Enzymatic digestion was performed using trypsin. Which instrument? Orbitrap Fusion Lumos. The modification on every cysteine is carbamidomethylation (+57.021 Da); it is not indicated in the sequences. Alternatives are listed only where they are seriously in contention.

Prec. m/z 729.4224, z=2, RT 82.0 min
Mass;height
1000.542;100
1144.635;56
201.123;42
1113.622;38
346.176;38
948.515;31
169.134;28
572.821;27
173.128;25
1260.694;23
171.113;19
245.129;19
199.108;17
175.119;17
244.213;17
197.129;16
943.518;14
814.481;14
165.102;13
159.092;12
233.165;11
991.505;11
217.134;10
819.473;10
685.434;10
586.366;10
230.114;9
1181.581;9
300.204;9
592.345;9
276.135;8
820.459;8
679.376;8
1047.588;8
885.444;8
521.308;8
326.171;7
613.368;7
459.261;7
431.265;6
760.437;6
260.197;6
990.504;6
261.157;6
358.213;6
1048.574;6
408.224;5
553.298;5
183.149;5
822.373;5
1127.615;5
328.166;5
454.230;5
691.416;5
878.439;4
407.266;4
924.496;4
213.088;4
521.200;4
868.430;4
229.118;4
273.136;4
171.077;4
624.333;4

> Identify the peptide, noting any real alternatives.
SLIPVEQVANFIK
Confidence: very strong, 99%

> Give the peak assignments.
a2: 173.128
b2: 201.123
y2: 260.197
int PVE: 326.171
y3: 407.266
int PVEQ: 454.230
y4: 521.308
int PVEQV: 553.298
y10 2+: 572.821
y5: 592.345
int PVEQVA: 624.333
y6: 691.416
y7: 819.473
y8: 948.515
y9: 1047.588
y10-NH3: 1127.615
y10: 1144.635
Likely interfering peptide: TPFIGEEVANLIR [z=2] - y1 175.119, b2 199.108, b3 346.176, b4 459.261, y5 586.366, y6 685.434, y7 814.481, y8 943.518, y9 1000.542, y10 1113.622, y11 1260.694